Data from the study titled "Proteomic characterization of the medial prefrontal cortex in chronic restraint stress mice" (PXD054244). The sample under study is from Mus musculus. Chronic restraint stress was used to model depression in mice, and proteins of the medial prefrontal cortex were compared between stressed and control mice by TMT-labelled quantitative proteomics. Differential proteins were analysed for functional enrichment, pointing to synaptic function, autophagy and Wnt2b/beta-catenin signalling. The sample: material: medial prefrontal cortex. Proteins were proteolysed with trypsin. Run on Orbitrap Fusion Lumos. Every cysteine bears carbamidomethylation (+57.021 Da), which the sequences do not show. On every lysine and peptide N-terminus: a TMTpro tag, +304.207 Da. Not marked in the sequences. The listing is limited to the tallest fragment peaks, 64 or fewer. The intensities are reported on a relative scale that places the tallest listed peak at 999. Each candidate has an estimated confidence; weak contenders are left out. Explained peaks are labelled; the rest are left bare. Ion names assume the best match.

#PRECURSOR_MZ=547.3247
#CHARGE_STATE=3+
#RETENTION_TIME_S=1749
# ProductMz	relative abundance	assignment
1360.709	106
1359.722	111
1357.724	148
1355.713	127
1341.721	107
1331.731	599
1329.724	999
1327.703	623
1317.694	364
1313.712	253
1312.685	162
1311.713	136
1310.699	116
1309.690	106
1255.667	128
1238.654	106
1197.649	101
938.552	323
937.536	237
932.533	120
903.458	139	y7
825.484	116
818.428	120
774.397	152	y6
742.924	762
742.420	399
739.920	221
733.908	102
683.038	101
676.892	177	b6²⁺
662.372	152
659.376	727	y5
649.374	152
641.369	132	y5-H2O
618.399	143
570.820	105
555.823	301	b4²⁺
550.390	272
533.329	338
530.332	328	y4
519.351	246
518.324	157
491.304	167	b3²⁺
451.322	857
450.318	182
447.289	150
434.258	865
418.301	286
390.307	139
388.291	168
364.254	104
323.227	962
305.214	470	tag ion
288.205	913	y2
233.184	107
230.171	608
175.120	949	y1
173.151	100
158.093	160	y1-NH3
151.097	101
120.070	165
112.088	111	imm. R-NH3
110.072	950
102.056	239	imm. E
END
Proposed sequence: KEDELELR [very high, 99%]
Modifications: only the fixed ones
Theoretical neutral mass: 1638.9438 Da
Backbone bonds with an ion: 6 of 7
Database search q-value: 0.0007
Protein: E3 ubiquitin-protein ligase SH3RF1 (Sh3rf1, Q69ZI1)
Organism: Mus musculus
Measured neutral mass: 1638.952 Da
Order taken from the database: L5-E6